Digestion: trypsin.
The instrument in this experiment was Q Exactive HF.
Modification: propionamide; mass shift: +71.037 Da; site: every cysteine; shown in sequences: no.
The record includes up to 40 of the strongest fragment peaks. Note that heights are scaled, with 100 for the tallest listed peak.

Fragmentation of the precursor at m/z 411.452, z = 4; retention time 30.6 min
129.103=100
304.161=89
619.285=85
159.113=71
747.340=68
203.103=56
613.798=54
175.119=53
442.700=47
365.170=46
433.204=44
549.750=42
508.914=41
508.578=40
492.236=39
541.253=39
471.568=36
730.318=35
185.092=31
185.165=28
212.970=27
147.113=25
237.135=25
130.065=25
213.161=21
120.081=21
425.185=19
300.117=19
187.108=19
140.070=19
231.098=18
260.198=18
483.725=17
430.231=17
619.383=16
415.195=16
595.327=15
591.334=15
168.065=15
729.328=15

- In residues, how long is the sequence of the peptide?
  It contains 13 residues.

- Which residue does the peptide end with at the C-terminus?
  The residue is arginine (R).

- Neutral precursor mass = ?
  1641.779 Da, the result of (m/z minus 1.00728) times 4.

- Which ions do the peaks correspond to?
  int. SV-CO 159.113 | y1 175.119 | int. SV 187.108 | a2 203.103 | b2 231.098 | int. VH 237.135 | b3-H2O 300.117 | y2 304.161 | y5-H2O(2+) 365.170 | y3-H2O 415.195 | int. SVKD 430.231 | y3 433.204 | y6(2+) 442.700 | y11(3+) 471.568 | y7-NH3(2+) 483.725 | y7(2+) 492.236 | y8(2+) 549.750 | y9(2+) 613.798 | y4 619.285 | y5-H2O 729.328 | y5-NH3 730.318 | y5 747.340

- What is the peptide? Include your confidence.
  TESVKDVHQWEER (confident)

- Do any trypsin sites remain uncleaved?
  Missed sites: 1, after K5.

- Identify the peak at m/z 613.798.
  The peak at m/z 613.798 is assigned to y9(2+), which represents the last 9 residues (KDVHQWEER), charge 2+.

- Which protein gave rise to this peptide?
  11-beta-hydroxysteroid dehydrogenase type 2 (HSD11B2, O77667), residues 267 to 279.

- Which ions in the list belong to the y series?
  y1, y2, y3, y4, y5, y6, y7, y8, y9 and y11.